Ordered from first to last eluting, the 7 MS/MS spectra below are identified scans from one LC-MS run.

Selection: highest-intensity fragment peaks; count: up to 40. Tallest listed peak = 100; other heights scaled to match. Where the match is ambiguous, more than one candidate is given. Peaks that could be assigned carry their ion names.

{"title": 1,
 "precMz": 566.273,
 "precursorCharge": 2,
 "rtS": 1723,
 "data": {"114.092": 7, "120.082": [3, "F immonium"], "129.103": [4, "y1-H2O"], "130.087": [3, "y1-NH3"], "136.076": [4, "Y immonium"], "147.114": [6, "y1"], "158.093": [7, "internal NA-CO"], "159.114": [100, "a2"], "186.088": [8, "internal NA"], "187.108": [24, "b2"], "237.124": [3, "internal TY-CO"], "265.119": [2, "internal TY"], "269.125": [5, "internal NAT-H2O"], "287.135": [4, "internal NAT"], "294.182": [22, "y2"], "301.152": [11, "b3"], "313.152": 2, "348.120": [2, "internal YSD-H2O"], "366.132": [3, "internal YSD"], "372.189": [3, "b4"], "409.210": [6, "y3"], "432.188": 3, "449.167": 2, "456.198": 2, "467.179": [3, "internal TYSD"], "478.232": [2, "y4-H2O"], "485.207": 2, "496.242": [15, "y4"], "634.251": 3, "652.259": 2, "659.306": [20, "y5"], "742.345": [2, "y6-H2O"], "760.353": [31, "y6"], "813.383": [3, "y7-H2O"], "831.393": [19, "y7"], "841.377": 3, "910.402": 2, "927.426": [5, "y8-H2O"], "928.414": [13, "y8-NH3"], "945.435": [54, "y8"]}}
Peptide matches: {"SVNATYSDFK": "near certain, 99%"}

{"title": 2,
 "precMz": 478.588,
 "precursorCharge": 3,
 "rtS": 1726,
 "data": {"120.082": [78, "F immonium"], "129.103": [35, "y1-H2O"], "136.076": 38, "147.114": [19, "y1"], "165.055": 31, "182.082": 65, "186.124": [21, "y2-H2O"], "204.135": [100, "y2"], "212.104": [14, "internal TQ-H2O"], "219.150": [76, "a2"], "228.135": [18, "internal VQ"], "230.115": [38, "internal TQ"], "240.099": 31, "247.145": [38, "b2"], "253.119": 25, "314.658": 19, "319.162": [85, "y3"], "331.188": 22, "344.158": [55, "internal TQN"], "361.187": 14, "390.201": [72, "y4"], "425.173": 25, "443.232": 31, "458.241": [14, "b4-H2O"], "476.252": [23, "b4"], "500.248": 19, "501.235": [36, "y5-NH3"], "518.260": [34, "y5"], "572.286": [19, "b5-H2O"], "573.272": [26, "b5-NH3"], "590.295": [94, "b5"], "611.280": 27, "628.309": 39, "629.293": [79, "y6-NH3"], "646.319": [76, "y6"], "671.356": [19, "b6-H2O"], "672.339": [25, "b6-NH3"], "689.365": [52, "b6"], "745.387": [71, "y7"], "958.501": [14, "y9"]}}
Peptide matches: {"FVTQNVVQQAN(+0.98)GK": "near certain, 99%"}

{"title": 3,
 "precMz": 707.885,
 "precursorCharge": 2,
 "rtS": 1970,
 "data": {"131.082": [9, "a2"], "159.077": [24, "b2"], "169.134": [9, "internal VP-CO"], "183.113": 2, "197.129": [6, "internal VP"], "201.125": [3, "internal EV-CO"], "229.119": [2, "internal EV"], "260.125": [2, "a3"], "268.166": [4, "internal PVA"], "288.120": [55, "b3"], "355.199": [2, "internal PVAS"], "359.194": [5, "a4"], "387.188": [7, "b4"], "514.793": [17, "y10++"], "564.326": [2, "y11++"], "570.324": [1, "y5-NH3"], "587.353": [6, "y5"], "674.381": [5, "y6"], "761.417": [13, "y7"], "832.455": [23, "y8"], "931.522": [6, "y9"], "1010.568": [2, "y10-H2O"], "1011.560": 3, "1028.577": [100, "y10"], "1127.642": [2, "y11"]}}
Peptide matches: {"SAEVPVASSPITTR": "near certain, 99%"}

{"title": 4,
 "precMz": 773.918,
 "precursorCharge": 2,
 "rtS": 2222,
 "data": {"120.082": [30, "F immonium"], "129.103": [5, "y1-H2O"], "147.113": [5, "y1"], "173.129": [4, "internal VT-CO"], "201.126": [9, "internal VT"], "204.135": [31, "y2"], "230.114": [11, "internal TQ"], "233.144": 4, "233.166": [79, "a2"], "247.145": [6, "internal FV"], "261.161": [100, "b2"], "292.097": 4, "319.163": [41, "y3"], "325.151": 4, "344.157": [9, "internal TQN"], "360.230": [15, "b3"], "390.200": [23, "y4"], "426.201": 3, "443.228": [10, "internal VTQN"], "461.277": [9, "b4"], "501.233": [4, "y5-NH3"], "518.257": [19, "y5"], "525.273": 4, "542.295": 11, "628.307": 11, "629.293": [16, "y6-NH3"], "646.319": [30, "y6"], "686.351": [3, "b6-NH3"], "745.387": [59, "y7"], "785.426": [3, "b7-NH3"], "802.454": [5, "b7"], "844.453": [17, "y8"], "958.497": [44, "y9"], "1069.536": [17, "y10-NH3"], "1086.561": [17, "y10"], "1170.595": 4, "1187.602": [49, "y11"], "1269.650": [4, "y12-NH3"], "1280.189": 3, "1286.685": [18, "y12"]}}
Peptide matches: {"LFVTQNVVQQAN(+0.98)GK": "near certain, 99%"}

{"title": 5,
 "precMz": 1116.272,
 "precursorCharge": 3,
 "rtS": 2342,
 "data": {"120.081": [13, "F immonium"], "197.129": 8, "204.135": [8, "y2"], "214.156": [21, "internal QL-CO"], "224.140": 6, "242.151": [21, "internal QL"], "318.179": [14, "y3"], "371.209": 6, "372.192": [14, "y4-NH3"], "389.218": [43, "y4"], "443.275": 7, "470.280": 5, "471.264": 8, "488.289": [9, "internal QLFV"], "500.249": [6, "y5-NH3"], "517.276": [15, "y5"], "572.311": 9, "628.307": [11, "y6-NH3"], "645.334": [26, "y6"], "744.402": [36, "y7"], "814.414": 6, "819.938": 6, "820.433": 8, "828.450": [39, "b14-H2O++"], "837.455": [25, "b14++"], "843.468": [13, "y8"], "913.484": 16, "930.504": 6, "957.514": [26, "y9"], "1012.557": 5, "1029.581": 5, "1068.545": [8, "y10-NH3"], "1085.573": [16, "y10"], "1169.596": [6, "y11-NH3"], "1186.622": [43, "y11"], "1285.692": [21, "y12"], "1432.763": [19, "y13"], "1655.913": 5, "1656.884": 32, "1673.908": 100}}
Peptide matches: {"(+43.01)-WKESVASKGQKC(+57.02)LKQLFVTQNVVQQANGK": "very likely, 90%"}

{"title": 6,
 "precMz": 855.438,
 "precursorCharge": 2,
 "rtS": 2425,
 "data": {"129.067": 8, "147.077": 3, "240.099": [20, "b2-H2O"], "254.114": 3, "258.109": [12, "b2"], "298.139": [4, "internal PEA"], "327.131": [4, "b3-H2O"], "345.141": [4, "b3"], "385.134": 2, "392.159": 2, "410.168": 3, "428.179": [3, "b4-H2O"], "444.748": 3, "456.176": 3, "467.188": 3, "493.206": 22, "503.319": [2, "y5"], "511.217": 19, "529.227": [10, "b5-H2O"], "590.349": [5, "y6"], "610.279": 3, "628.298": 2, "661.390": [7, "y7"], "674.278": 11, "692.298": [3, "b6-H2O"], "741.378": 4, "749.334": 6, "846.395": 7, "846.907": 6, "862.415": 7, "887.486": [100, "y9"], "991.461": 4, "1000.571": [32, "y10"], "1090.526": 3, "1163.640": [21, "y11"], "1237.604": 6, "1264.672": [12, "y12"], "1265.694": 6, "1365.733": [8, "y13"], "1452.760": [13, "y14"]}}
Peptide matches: {"EQSTTYLPEASGSVLK": "near certain, 99%"}

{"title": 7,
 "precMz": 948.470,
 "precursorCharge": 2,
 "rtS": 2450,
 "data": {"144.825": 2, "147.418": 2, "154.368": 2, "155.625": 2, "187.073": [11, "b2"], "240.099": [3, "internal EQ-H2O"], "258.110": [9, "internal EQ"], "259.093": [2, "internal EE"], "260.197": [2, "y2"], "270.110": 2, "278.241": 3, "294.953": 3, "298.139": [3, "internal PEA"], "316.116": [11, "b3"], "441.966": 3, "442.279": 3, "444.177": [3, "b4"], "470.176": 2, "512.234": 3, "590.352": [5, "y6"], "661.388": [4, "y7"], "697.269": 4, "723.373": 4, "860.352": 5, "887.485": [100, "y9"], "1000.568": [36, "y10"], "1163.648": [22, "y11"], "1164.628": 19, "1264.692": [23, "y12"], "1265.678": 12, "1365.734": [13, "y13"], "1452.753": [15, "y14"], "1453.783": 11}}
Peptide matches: {"GEEQSTTYLPEASGSVLK": "near certain, 99%"}

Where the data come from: The sample was taken from Homo sapiens. Fragmentation by HCD.